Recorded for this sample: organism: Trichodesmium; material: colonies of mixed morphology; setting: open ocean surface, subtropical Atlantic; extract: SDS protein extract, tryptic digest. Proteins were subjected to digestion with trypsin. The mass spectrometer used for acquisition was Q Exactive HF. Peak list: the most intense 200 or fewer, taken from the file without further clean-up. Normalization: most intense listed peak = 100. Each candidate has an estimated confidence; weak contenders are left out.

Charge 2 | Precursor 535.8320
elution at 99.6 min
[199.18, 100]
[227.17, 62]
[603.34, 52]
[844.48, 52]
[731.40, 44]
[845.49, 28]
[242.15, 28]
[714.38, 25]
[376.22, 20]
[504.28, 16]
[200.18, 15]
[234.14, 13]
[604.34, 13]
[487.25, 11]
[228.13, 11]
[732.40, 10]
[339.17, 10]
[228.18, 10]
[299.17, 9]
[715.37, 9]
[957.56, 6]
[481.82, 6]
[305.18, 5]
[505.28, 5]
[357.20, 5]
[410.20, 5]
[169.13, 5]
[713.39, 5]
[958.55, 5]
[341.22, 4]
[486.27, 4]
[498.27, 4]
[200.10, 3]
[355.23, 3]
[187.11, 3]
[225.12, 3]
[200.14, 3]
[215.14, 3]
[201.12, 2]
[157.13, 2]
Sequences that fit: {"LLLQVQAASK": 0.99}
Chemical formula: C48H87N13O14; Theoretical neutral mass: 1069.6495 Da; Precursor error: -0.1 ppm; Bond coverage: 7 of 9; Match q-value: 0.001; Neutral mass: 1069.649 Da; Order not fixed by the main ion series: S9-K10
What each peak is: 199.18 a2, 200.10 int QA, 200.14 int QV-28, 200.18 a2 isotope, 227.17 b2, 228.13 int QV, 228.18 b2 isotope, 234.14 y2, 242.15 int LQ, 299.17 int VQA, 305.18 y3, 341.22 int LQV, 355.23 int LLQ, 357.20 y7-18^2+, 376.22 y4, 486.27 y5-18, 487.25 y5-17, 504.28 y5, 505.28 y5 isotope, 603.34 y6, 604.34 y6 isotope, 713.39 y7-18, 714.38 y7-17, 731.40 y7, 732.40 y7 isotope, 844.48 y8, 845.49 y8 isotope